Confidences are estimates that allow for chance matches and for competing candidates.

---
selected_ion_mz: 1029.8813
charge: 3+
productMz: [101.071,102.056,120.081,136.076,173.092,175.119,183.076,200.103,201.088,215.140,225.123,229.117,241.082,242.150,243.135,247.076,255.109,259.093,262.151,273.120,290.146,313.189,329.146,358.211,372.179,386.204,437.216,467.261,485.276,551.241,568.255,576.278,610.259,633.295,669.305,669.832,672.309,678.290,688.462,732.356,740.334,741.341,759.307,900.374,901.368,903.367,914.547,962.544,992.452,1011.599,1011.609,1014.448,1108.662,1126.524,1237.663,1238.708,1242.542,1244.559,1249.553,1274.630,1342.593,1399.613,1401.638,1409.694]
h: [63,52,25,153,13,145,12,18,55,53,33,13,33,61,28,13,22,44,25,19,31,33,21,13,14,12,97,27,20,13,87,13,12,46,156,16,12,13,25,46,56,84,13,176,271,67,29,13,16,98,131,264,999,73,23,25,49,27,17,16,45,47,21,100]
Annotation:
  688.462 y6
  1011.609 y9 +PPE
  1108.662 y10 +P
  273.120 b4
  386.204 b5 +L
  485.276 b6 +V
  1409.694 b14
  255.109 b4-H2O
  467.261 b6-H2O
  101.071 a2
  358.211 a5
  313.189 internal LQA
  329.146 internal QAE
  102.056 imm E
  120.081 imm F
  136.076 imm Y
Sequence: GAGSLVSYTNFLQALQAEEPPPELLTTLK (confidence 90%)
Elemental formula: C140H223N33O45
Precursor mass error: +1.5 ppm
Cleavages seen: 7 of 28
Taxon: Trypanosoma brucei
Measured neutral mass: 3086.622 Da
Order not fixed by the main ion series: G1-S4, S7-A14, L15-E19, P21-E23, L24-K29

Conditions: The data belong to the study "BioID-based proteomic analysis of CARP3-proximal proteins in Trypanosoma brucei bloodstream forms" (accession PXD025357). The biological source of the sample is Trypanosoma brucei. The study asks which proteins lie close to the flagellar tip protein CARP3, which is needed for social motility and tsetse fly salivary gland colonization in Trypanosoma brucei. Sample details: material: cells; time: bloodstream form. Digestion: trypsin. Instrument used: Q Exactive. Fragment peaks have been charge-reduced to 1+ wherever their charge could be determined.